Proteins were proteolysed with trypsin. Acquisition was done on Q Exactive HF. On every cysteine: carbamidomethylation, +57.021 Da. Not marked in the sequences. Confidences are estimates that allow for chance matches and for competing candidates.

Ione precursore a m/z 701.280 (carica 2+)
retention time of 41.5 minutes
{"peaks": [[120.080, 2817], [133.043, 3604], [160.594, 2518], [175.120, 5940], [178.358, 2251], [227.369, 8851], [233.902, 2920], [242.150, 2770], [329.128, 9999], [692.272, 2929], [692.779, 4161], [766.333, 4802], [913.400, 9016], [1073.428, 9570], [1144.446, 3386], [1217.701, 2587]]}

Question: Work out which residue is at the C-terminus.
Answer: Arginine [R].

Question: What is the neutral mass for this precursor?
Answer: Result 1400.545 Da; calc: (m/z − 1.00728) × 2.

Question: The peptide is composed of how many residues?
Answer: Residues: 11.

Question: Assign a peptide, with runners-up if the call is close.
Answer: CPACFGTSWCR
Confidence in the match: secure

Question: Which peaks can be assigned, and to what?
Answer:
* 329.128 = b3
* 1073.428 = y8
* 913.400 = y7
* 175.120 = y1
* 766.333 = y6
* 692.779 = p-H2O++ 13C
* 133.043 = a1
* 692.272 = p-H2O++
* 120.080 = imm. F

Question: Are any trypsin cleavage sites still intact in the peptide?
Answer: None.

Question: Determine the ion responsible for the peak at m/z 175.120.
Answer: The peak at m/z 175.120 belongs to y1, i.e. the last residue (R), charge 1+.